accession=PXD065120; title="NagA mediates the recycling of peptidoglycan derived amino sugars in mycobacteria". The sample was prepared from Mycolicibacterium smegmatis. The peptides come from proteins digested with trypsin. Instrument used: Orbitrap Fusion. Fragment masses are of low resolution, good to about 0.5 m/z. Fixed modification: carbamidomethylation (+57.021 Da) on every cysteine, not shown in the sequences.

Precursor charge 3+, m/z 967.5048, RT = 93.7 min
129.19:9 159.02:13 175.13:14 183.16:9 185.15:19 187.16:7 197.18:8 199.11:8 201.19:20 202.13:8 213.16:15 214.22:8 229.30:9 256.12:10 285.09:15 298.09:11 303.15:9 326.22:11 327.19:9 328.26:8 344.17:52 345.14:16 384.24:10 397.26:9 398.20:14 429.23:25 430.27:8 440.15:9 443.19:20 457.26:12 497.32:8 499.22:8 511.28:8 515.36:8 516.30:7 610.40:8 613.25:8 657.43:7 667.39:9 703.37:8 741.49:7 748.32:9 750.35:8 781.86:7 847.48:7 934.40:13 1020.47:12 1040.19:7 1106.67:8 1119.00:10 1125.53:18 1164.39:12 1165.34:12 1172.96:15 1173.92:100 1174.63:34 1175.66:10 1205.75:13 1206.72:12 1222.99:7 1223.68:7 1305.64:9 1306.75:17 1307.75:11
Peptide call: LDDIVPPTTLFHTNTSTLSVTGIASGSR - 90%
Modified residues: none
Molecular formula: C126H206N34O44
Precursor mass error: -0.1 ppm
Explained intensity: 24%
Backbone bonds with an ion: 8 of 27
Protein: 3-hydroxybutyryl-CoA dehydrogenase (MSMEG_4116, A0QZR0)
Location: 110-137
Precursor neutral mass: 2899.493 Da
Ion assignments: y1 = 175.13, a2 = 201.19, b2 or b4 2+ = 229.30, b3-H2O = 326.22, b3 = 344.17, a4 = 429.23, b4 = 457.26, y8 = 748.32, b7 = 750.35, y9 = 847.48, y10 = 934.40, y23 2+ = 1172.96, y24 2+ = 1222.99